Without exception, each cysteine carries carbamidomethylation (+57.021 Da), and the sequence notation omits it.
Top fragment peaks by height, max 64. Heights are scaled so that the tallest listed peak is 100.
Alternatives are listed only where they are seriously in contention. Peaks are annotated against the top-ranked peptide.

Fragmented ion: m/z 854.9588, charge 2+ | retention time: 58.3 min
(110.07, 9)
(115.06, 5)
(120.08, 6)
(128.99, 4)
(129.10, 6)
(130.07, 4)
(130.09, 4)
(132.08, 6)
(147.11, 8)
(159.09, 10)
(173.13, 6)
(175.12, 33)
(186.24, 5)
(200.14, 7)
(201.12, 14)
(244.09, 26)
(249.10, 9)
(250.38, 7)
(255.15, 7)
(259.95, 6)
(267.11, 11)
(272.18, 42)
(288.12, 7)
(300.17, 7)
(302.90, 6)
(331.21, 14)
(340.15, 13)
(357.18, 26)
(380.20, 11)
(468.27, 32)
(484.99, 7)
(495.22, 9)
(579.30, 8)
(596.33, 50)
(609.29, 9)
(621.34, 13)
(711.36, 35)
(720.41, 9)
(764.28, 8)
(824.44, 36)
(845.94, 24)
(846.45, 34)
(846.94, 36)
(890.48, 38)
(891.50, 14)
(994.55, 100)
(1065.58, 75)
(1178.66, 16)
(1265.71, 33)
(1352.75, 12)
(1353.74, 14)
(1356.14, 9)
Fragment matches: 175.12 [y1 +R], 331.21 [y3 +GV], 468.27 [y4 +H], 596.33 [y5 +Q], 711.36 [y6 +D], 824.44 [y7 +L], 994.55 [y9 +GL], 1065.58 [y10 +A], 1178.66 [y11 +L], 1265.71 [y12 +S], 1352.75 [y13 +S], 244.09 [b2 +QD], 357.18 [b3 +L], 579.30 [y5-NH3], 340.15 [b3-NH3], 845.94 [p-H2O^2], 846.45 [p-NH3^2], 173.13 [int(LS-CO)], 201.12 [int(LS)], 110.07 [imm(H)]
Possible identities: {"QDLSSLAGLLDQHGVR": "99%"}
Mods: none | Chemical formula: C72H121N23O25 | Calculated monoisotopic mass: 1707.8904 Da | Precursor error: +7.4 ppm | Bonds covered: 12 of 15 | Taxon: Homo sapiens | Order not fixed by the main ion series: Q1-D2, G8-L9, G14-V15

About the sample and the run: Sample organism: Homo sapiens. Fragmentation type: HCD.